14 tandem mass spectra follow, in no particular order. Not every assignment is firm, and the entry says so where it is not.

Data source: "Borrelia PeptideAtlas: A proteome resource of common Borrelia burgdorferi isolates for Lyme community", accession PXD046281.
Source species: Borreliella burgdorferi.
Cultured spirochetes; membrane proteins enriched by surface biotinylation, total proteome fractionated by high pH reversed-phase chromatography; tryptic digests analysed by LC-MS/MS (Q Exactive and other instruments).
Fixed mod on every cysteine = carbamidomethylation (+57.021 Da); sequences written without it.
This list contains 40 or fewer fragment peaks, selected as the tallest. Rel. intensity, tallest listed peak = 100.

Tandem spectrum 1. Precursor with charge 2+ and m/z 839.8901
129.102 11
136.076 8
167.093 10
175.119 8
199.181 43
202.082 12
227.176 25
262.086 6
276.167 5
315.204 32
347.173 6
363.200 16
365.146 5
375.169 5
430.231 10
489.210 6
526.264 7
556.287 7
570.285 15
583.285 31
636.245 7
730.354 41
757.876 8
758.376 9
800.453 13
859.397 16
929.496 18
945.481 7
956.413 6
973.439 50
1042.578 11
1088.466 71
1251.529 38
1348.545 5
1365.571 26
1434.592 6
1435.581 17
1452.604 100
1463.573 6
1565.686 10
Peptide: no reliable match

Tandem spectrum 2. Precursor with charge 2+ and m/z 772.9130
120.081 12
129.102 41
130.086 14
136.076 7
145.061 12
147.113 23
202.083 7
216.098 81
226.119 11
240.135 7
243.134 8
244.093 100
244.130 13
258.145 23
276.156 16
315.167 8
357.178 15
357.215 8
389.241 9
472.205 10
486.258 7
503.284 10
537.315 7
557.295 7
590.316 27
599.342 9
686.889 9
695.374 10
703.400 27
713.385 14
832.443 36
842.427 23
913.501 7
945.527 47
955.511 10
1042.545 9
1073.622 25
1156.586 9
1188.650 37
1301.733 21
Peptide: unknown

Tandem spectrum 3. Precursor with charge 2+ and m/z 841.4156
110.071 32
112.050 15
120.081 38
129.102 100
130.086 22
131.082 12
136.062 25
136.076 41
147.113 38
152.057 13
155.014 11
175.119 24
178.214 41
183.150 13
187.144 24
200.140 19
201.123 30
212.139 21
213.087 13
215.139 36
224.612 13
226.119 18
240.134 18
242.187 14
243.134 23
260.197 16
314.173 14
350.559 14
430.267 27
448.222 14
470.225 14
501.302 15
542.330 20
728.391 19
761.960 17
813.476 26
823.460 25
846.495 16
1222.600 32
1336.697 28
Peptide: no peptide assigned

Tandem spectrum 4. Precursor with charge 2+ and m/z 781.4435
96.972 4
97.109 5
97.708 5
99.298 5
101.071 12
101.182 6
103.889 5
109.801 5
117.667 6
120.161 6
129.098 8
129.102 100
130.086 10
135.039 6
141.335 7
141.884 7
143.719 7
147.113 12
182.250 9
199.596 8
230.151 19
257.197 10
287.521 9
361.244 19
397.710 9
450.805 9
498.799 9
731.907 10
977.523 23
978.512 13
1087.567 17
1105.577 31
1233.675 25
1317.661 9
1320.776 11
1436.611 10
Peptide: none found

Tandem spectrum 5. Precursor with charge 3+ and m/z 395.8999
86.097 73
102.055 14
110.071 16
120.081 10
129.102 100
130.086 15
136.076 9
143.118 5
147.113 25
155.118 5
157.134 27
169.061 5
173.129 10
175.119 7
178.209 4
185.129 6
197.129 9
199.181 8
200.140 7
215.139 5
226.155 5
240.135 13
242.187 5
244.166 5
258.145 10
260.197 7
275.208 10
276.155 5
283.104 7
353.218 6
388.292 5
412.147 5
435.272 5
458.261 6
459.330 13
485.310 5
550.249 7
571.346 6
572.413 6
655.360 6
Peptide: unassigned

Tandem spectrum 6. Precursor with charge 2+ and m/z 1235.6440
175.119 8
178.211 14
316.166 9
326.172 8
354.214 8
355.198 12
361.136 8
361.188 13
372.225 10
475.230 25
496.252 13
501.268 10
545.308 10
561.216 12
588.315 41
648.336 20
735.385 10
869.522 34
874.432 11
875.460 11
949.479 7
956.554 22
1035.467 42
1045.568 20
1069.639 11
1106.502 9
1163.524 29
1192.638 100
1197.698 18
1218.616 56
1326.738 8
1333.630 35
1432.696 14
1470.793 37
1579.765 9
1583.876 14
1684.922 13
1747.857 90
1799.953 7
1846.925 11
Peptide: none found

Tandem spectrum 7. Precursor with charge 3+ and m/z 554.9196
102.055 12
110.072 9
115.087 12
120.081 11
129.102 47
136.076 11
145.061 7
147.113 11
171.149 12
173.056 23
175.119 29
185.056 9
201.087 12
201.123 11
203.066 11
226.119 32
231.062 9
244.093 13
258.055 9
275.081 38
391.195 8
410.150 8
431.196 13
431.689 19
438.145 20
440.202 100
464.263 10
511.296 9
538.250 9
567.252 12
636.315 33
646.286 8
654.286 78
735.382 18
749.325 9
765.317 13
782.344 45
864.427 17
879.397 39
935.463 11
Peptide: no confident match

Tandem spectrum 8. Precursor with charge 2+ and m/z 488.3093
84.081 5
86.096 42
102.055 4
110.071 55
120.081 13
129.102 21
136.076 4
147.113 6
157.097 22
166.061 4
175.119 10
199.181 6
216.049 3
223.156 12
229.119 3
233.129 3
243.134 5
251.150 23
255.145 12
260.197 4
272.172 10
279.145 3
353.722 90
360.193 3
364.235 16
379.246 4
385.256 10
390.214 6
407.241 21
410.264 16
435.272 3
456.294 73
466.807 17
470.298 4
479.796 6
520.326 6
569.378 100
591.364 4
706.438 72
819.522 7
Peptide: [Acetyl]-LIHLALPR selected as M+1 - probable
PTMs: acetylation on the N-terminus | Formula: C46H79N13O10 | Monoisotopic mass: 973.6073 Da
Peak annotations: 86.096 (immonium L/I), 110.071 (immonium H), 175.119 (y1), 223.156 (internal-IH-CO), 251.150 (internal-IH), 255.145 (y2-NH3), 272.172 (y2), 353.722 (y6++), 364.235 (internal-IHL), 385.256 (y3), 410.264 (y7++), 435.272 (internal-IHLA), 456.294 (y4), 569.378 (y5), 706.438 (y6), 819.522 (y7)

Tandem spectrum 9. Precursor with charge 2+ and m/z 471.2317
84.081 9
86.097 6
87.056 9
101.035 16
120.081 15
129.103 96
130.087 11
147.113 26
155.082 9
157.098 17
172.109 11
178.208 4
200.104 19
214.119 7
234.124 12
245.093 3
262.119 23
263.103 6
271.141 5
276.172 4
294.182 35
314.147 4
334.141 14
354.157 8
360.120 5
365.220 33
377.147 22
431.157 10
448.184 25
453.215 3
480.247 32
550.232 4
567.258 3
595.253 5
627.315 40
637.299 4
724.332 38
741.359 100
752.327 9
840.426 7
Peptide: [Acetyl]-GVNFDAFK selected as M+2 - probable
PTMs: acetylation on the N-terminus | Formula: C44H62N10O13 | Monoisotopic mass: 938.4498 Da
Peak annotations: 84.081 (immonium K-NH3), 87.056 (immonium N), 120.081 (immonium F), 129.103 (y1-H2O), 130.087 (y1-NH3), 147.113 (y1), 214.119 (internal-VN), 234.124 (internal-NF-CO), 262.119 (internal-NF), 263.103 (internal-FD), 276.172 (y2-H2O), 294.182 (y2), 334.141 (internal-FDA), 365.220 (y3), 377.147 (internal-NFD), 448.184 (internal-NFDA), 480.247 (y4), 627.315 (y5), 724.332 (y6-NH3), 741.359 (y6), 840.426 (y7)

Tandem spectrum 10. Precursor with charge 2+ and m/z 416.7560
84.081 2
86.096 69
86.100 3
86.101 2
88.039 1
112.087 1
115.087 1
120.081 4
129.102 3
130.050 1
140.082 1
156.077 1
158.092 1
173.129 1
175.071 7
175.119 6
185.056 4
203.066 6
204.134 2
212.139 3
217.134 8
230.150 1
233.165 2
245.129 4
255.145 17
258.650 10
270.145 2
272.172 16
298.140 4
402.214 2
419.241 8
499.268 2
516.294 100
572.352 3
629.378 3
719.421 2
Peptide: unidentified

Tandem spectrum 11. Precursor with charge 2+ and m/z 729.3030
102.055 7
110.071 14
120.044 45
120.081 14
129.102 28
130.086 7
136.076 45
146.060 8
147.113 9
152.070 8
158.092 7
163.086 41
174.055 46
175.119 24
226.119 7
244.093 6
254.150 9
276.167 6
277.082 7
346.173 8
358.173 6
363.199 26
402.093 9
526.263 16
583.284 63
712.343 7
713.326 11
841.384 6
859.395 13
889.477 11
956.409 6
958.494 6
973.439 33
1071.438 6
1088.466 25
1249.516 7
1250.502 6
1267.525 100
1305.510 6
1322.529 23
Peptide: no confident match

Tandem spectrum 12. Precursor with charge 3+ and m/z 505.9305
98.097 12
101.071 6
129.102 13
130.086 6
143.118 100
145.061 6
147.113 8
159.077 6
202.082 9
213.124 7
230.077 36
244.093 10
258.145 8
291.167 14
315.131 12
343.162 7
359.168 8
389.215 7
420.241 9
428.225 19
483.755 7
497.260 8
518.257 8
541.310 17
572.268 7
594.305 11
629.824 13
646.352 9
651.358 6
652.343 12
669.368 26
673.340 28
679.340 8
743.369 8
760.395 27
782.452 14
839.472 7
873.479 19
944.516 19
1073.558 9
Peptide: [Acetyl]-NVM[Oxidation]RDGLQIHSGK selected as M+3 - secure
PTMs: acetylation on the N-terminus and oxidation on M3 | Formula: C62H105N21O21S | Monoisotopic mass: 1511.7515 Da
Peak annotations: 101.071 (immonium Q), 129.102 (y1-H2O), 130.086 (y1-NH3), 147.113 (y1), 291.167 (y3), 420.241 (y8++), 428.225 (y4), 541.310 (y5), 651.358 (y6-H2O), 652.343 (y6-NH3), 669.368 (y6), 782.452 (y7), 839.472 (y8)

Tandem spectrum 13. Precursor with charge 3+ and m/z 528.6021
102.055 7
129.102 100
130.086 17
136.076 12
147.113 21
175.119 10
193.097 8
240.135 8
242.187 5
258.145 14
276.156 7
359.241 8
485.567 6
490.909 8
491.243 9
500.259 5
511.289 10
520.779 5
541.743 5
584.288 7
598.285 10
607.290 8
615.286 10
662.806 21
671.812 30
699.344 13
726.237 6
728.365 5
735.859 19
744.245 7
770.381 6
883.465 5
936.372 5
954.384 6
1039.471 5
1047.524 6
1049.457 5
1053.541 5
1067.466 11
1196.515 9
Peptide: KILCNT[Phospho]QKELEK - secure
PTMs: phosphorylation on T6 | Formula: C64H115N18O24PS | Monoisotopic mass: 1582.7790 Da
Peak annotations: 102.055 (immonium E), 129.102 (y1-H2O), 130.086 (y1-NH3), 147.113 (y1), 242.187 (b2), 258.145 (y2-H2O), 276.156 (y2), 598.285 (b9++), 662.806 (y10-H2O++), 671.812 (y10++), 728.365 (y11++)

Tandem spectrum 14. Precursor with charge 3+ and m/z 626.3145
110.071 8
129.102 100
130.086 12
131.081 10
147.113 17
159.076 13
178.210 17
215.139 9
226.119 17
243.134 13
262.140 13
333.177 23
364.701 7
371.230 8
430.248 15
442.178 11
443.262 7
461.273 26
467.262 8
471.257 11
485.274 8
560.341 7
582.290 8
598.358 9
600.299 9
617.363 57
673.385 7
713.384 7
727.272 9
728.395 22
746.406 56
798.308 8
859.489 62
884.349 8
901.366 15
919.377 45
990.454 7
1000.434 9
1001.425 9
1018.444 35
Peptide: GTSDKNN[Deamidated]GSGVLEGVKADK - favoured; GTSDKN[Deamidated]NGSGVLEGVKADK - outside chance
Protein's organism: Borreliella burgdorferi
Peak annotations for the leading candidate: 129.102 (y1-H2O), 130.086 (y1-NH3), 131.081 (a2), 147.113 (y1), 159.076 (b2), 215.139 (internal-LE-CO), 243.134 (internal-LE), 262.140 (y2), 333.177 (y3), 364.701 (y7-H2O++), 430.248 (y8++), 443.262 (y4-H2O), 461.273 (y4), 560.341 (y5), 617.363 (y6), 728.395 (y7-H2O), 746.406 (y7), 859.489 (y8), 901.366 (b10-H2O), 919.377 (b10), 990.454 (a11), 1000.434 (b11-H2O), 1001.425 (b11-NH3), 1018.444 (b11)